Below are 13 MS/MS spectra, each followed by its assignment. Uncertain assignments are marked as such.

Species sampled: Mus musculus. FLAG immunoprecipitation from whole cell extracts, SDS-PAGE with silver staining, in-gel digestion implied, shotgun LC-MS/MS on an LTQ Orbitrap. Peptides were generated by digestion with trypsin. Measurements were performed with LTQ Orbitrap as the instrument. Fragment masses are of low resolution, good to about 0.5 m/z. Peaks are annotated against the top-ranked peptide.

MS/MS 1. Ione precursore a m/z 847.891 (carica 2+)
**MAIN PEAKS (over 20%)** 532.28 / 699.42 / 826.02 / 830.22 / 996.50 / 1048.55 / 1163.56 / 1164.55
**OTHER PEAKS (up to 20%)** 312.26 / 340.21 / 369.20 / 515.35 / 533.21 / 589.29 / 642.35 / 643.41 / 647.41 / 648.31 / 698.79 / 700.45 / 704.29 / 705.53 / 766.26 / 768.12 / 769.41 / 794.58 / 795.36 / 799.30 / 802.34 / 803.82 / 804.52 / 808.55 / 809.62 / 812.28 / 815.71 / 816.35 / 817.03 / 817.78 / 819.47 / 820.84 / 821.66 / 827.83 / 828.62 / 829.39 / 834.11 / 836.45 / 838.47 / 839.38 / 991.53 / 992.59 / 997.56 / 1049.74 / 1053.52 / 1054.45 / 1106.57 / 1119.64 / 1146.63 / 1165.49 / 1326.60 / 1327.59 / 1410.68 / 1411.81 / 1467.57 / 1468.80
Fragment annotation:
369.20: y3
515.35: y4-NH3
532.28: y4
533.21: y4 isotope
642.35: b6
643.41: b6 isotope
647.41: y5
648.31: y5 isotope
802.34: y6-NH3
819.47: y6
1048.55: b9
1049.74: b9 isotope
1053.52: y8
1054.45: y8 isotope
1146.63: b10-NH3
1163.56: b10
1164.55: b10 isotope
1326.60: b11
1327.59: b11 isotope
Top candidate: ARPTTDSFD(cam)DYPPR
Estimated confidence: very low, 20%
Other contenders: ARPTTDSFDD(cam)YPPR (very low, 5%); (cam)-ARPTTDSFDDYPPR (very low, 5%); ARPTTD(cam)SFDDYPPR (very low, 5%)

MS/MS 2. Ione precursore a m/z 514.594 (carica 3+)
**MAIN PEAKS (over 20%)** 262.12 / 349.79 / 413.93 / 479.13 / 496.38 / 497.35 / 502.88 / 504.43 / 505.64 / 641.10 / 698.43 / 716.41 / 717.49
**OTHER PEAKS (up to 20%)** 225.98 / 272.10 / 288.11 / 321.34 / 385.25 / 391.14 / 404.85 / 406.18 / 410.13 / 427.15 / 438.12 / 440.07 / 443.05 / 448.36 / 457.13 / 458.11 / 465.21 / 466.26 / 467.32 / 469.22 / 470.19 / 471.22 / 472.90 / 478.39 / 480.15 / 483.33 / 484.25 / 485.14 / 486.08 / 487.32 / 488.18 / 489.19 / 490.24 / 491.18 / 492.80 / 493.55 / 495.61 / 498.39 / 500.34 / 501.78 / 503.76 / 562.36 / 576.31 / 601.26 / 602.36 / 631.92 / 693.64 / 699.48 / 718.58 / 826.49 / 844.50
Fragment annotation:
262.12: y2
272.10: b2
349.79: y5++ or b6-H2O++
391.14: y3
413.93: y6++
487.32: y4-NH3
488.18: b4
504.43: y4
576.31: b9++
601.26: b5
641.10: b10++
693.64: y11++
698.43: y5
699.48: y5 isotope
716.41: b6
717.49: b6 isotope
844.50: b7
Top candidate: RDSELDKH(cam)LESR
Estimated confidence: moderate, 75%
Other contenders: none

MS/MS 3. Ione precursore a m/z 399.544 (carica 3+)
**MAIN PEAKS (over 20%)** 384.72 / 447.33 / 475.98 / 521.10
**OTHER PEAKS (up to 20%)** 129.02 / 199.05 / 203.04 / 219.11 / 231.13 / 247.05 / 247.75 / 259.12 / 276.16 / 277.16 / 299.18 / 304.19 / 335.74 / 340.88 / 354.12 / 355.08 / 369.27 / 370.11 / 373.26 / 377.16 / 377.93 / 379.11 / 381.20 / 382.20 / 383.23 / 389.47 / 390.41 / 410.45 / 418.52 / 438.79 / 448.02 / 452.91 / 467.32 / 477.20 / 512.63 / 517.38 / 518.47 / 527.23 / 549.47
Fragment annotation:
129.02: a1
247.75: y3++
259.12: b4++
276.16: a2
304.19: b2
340.88: y5++
390.41: y6++
447.33: y7++
521.10: y8++
Top candidate: (cam)-VFNVGEYRR
Estimated confidence: low, 40%
Other contenders: none

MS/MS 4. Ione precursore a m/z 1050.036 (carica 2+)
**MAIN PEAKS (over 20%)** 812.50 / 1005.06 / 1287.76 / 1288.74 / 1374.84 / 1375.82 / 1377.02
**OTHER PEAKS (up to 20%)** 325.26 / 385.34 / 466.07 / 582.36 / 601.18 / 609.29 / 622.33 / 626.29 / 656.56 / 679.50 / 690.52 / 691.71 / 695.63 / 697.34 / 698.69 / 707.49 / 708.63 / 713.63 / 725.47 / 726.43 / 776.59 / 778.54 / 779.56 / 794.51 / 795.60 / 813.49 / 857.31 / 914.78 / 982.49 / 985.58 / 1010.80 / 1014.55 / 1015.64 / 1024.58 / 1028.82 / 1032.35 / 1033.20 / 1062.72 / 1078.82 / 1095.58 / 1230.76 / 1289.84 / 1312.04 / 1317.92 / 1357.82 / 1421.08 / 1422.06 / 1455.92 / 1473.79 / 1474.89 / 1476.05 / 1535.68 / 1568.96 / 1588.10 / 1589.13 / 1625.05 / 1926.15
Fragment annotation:
385.34: b4
609.29: b6-NH3
626.29: b6
679.50: y5
707.49: b7-H2O
725.47: b7
726.43: b7 isotope
778.54: y6
794.51: b8-H2O
812.50: b8
813.49: b8 isotope
1095.58: b10
1287.76: y10
1288.74: y10 isotope
1357.82: y11-NH3
1374.84: y11
1375.82: y11 isotope
1455.92: y12-H2O
1473.79: y12
1474.89: y12 isotope
1568.96: y13-H2O
Top candidate: GPTEQLVSPE(cam)PEVYEIVR
Estimated confidence: very low, 35%
Other contenders: none

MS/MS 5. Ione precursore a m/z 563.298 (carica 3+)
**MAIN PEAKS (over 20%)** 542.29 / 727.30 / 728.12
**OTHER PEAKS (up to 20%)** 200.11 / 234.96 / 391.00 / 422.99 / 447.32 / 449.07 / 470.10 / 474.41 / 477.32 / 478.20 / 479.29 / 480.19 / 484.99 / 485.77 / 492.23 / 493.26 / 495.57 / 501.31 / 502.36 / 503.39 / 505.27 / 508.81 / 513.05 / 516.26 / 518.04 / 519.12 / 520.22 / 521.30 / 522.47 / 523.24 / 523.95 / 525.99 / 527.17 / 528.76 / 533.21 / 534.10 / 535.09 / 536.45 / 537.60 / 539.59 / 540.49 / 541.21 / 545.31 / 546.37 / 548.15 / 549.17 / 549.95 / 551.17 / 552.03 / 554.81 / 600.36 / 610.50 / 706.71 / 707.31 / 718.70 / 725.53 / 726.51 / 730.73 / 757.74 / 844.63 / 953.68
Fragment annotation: -
Top candidate: unassigned

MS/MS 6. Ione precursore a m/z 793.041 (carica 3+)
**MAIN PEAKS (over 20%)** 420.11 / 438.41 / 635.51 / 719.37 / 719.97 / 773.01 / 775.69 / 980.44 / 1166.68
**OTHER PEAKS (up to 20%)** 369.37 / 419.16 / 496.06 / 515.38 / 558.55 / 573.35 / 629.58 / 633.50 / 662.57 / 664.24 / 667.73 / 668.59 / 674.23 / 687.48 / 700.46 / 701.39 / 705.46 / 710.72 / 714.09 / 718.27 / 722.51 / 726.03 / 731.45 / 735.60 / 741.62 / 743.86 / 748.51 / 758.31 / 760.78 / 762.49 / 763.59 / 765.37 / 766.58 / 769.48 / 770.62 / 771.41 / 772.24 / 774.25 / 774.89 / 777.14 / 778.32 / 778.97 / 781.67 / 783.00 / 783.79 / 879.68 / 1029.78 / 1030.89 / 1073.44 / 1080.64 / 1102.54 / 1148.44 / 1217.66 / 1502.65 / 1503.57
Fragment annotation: -
Top candidate: unidentified

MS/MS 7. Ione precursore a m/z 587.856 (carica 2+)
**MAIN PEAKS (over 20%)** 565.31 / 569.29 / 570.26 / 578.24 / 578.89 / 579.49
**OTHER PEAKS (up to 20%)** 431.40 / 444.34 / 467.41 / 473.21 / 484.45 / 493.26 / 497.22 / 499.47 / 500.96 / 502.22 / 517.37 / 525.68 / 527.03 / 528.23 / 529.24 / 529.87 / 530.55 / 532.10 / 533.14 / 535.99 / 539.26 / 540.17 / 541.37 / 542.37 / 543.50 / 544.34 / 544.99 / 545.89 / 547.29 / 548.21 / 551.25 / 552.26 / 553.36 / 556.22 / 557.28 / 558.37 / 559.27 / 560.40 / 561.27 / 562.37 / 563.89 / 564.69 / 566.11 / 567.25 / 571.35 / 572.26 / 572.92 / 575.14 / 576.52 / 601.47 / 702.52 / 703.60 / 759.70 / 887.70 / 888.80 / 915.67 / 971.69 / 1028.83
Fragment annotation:
444.34: y7++
473.21: b4
484.45: y4-H2O
500.96: y8++
502.22: y4
556.22: b5-H2O
557.28: b5-NH3
578.89: prec-H2O++
601.47: y5
702.52: y6
703.60: y6 isotope
887.70: y7
888.80: y7 isotope
915.67: b8
1028.83: b9
Top candidate: SSIK(cam)TVELIK
Estimated confidence: high, 85%
Other contenders: none
Mods: carbamidomethylation on K4
Molecular formula: C52H95N13O17
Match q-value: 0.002
Taxon: Mus musculus
Order not fixed by the main ion series: E7-L8

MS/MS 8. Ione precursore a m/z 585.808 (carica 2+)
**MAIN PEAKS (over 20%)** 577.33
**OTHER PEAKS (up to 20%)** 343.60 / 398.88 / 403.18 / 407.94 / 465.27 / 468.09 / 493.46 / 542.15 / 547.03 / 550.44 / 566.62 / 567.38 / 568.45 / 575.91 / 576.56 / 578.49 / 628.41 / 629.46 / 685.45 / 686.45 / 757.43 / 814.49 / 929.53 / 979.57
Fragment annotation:
343.60: y5++
398.88: y6-H2O++
576.56: prec-H2O++
685.45: y5
686.45: y5 isotope
929.53: y7
Top candidate: QLDEPK(cam)LDR
Estimated confidence: low, 40%
Other contenders: QLDE(cam)PKLDR (very low, 10%); QLDEPKLD(cam)R (very low, 10%)

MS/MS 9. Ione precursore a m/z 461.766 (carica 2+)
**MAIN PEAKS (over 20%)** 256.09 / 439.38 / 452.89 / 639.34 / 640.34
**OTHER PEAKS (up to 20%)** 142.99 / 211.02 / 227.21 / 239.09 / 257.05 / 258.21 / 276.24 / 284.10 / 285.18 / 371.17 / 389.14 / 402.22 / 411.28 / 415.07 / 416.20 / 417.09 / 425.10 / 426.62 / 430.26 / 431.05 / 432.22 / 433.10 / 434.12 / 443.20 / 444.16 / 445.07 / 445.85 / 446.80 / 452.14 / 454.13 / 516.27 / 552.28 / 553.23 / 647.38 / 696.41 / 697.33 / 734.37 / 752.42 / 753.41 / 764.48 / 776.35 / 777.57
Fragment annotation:
142.99: a1
256.09: a2
284.10: b2
389.14: y3
452.89: prec-H2O++
552.28: y4
553.23: y4 isotope
639.34: y5
640.34: y5 isotope
752.42: y6
753.41: y6 isotope
776.35: b6
Top candidate: (cam)-LLSYLEK
Estimated confidence: high, 85%
Other contenders: none
Mods: carbamidomethylation on the N-terminus
Molecular formula: C43H71N9O13
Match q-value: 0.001
Order not fixed by the main ion series: L5-E6

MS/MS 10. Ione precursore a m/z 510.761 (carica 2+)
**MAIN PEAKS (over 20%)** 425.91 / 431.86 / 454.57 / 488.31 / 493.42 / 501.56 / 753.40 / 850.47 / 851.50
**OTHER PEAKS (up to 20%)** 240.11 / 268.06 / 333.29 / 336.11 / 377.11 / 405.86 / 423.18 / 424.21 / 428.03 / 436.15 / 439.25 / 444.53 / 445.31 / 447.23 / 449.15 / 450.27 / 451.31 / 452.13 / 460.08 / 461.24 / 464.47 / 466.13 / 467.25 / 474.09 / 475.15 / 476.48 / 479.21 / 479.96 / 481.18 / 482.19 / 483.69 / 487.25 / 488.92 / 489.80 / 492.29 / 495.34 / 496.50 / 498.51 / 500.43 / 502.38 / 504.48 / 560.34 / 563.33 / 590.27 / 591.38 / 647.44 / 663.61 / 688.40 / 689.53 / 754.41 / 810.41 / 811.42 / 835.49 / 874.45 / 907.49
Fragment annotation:
240.11: a2
333.29: y2
425.91: y6++
461.24: y3
501.56: prec-H2O++
560.34: b4
590.27: y4
591.38: y4 isotope
688.40: b5
689.53: b5 isotope
753.40: y5
754.41: y5 isotope
850.47: y6
851.50: y6 isotope
874.45: b6
Top candidate: (cam)-LPYEQWK
Estimated confidence: low, 40%
Other contenders: none

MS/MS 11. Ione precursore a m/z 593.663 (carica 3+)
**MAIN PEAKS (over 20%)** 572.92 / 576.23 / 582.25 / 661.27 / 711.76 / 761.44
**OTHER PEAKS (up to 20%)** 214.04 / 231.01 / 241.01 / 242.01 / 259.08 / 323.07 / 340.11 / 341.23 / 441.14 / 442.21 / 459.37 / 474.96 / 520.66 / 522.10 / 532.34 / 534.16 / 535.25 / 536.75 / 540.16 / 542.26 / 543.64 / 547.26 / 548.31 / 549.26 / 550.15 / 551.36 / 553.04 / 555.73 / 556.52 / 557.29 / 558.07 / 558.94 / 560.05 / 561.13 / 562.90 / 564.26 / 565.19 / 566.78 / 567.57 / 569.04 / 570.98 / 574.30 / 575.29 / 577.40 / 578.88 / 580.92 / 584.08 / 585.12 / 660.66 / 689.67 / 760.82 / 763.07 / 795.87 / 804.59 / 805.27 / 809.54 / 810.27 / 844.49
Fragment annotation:
259.08: b2
459.37: b4
566.78: b11-H2O++
576.23: b11++
661.27: y12++
711.76: y13++
761.44: y14++
Top candidate: (cam)-NSVTPLASPEPTKKPR
Estimated confidence: very low, 35%
Other contenders: none

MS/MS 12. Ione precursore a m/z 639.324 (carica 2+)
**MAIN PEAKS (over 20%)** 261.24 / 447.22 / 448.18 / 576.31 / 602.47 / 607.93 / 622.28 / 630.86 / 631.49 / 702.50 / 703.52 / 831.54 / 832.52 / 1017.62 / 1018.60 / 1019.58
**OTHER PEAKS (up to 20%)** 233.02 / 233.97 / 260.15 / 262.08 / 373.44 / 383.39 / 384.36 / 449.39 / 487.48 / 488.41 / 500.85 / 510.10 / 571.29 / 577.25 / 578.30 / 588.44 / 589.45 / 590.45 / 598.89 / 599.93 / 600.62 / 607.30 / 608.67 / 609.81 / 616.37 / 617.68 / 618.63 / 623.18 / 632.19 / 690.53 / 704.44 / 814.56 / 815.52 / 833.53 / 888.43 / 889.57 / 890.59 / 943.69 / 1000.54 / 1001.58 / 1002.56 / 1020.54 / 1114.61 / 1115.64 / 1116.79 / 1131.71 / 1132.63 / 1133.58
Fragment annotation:
260.15: y2
261.24: b2
373.44: y3
447.22: b3
487.48: y4
576.31: b4
588.44: y5
702.50: y6
814.56: y7-NH3
831.54: y7
888.43: b7-NH3
1001.58: b8-NH3
1002.56: b8-NH3 isotope
1017.62: y8
1018.60: b8
1019.58: b8 isotope
1114.61: b9-NH3
1131.71: b9
Top candidate: M(ox)LE(cam)ENTNILK
Estimated confidence: moderate, 65%
Other contenders: (cam)-M(ox)LEENTNILK (very low, 5%)

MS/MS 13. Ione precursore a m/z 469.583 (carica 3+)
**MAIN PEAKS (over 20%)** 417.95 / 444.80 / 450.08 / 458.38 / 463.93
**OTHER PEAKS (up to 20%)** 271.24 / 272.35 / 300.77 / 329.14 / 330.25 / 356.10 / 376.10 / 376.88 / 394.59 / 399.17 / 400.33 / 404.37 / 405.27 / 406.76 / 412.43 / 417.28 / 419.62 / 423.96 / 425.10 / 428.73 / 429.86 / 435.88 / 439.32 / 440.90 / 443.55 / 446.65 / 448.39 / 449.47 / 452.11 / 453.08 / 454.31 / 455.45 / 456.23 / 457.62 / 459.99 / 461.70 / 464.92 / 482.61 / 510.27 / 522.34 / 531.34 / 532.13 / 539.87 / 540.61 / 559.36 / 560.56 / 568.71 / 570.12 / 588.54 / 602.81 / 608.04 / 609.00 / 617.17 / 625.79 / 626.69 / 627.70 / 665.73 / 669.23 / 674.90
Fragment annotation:
329.14: b2 or b5++
463.93: prec-H2O+++
482.61: y8++
Top candidate: RD(cam)DRGPPQRPR
Estimated confidence: very low, 35%
Other contenders: (cam)-RDDRGPPQRPR (very low, 20%); RDD(cam)RGPPQRPR (very low, 10%)